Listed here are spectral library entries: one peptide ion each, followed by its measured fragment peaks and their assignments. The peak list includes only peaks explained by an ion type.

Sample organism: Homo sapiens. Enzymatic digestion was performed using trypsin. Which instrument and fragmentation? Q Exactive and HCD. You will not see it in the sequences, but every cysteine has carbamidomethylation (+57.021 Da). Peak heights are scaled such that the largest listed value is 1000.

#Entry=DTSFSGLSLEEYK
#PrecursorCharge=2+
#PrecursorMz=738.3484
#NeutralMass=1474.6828
m/z            intensidade    atribuição
120.081        382            imm. F
129.102        133            y1-H2O
130.086        59             y1-NH3
136.075        52             imm. Y
147.113        112            y1
189.087        283            a2
199.071        301            b2-H2O
201.123        55             int. LS
207.113        291            int. SF-CO
217.082        191            b2
235.108        139            int. SF
241.081        30             int. EE-H2O
243.133        27             int. LE
258.145        28             int. SGL
259.092        41             int. EE
286.103        554            b3-H2O
292.164        28             y2-H2O
304.113        92             b3
304.129        31             int. SFS-H2O
310.176        234            y2
322.139        47             int. SFS
330.165        34             int. SLE
372.176        30             int. LEE
421.208        118            y3-H2O
423.187        29             int. TSFS
433.171        74             b4-H2O
439.218        149            y3
459.207        48             int. SLEE
520.203        30             b5-H2O
538.214        29             b5
550.252        45             y4-H2O
568.261        178            y4
621.305        53             y11-H2O^2
681.345        141            y5
690.310        27             b7-H2O
768.376        471            y6
881.461        140            y7
938.481        581            y8
1007.503       74             y9-H2O
1025.513       1000           y9
1154.570       27             y10-H2O
1172.582       228            y10
1241.601       25             y11-H2O
1259.613       227            y11
//
ID confidence: 99%

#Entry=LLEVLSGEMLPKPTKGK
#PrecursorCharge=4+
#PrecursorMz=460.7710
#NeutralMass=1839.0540
m/z            intensidade    atribuição
102.055        143            imm. E
104.053        136            imm. M
129.102        756            y1-H2O
130.086        100            y1-NH3
145.061        96             int. SG
147.113        108            y1
183.113        115            int. LS-H2O
183.149        67             int. LP-CO
187.071        112            int. GE
199.180        569            a2
201.123        245            int. LS
204.134        146            y2
211.144        54             int. LP
215.139        96             int. LE-CO
226.155        309            int. PK
227.175        486            b2
229.118        104            int. EV
243.134        162            int. LE
261.090        64             int. EM
274.103        265            int. SGE
318.111        169            int. GEM
327.202        105            int. KPT
342.202        135            int. LEV
356.218        546            b3
378.242        218            y7^2
384.225        55             int. PTKG
405.144        141            int. SGEM
427.291        115            a4
434.783        104            y8^2
455.286        252            b4
500.304        134            y9^2
512.318        95             y5-H2O
530.329        616            y5
552.349        81             int. PKPTK
564.826        66             y10^2
584.330        49             y11-H2O^2
593.336        265            y11^2
627.847        59             y12-H2O^2
636.851        438            y12^2
693.391        68             y13^2
737.464        89             y7-H2O
755.476        1000           y7
868.560        151            y8
999.599        83             y9
//
ID confidence: 99%